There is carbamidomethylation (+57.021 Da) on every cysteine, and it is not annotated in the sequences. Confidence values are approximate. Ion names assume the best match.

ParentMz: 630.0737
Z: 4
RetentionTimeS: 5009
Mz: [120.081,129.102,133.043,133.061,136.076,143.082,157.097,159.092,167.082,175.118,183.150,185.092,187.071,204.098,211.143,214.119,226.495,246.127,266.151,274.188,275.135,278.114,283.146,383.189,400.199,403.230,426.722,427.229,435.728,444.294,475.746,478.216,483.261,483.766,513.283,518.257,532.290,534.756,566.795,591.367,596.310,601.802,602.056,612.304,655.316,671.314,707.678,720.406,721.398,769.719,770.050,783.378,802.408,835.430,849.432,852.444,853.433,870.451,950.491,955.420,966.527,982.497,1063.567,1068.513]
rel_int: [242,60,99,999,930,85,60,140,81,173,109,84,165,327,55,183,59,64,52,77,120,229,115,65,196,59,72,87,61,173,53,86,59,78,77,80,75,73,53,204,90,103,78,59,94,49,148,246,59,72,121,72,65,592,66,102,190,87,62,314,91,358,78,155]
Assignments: y1 at 175.118, y3 at 403.230, y4 at 518.257, y5 at 655.316, y6 at 783.378, y8 at 955.420, y8 2+ at 478.216, y9 at 1068.513, y9 2+ at 534.756, y11 2+ at 671.314, y18 3+ at 707.678, y20 3+ at 769.719, y21 4+ at 601.802, b2 at 211.143, b10 at 1063.567, b10 2+ at 532.290, y6-H2O 2+ at 383.189, a2 at 183.150, Imm-C(cam) at 133.043, y21 4+ isotope at 602.056, y20 3+ isotope at 770.050
Leading candidate: LPSVPRPNMAICILGDQHDIDR - confident
Mods: only the fixed ones | Mass error: +1.1 ppm | Matched intensity: 23% | Bonds covered: 12 of 21 | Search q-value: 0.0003 | Stretches of unproven order: S3-V4, P5-A10, C12-I13, G15-D16, I20-D21

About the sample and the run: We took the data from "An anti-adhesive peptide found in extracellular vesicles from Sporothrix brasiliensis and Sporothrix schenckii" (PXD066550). Taxon: Sporothrix sp. Cleaved with trypsin. Acquired on Orbitrap Exploris 480 with HCD.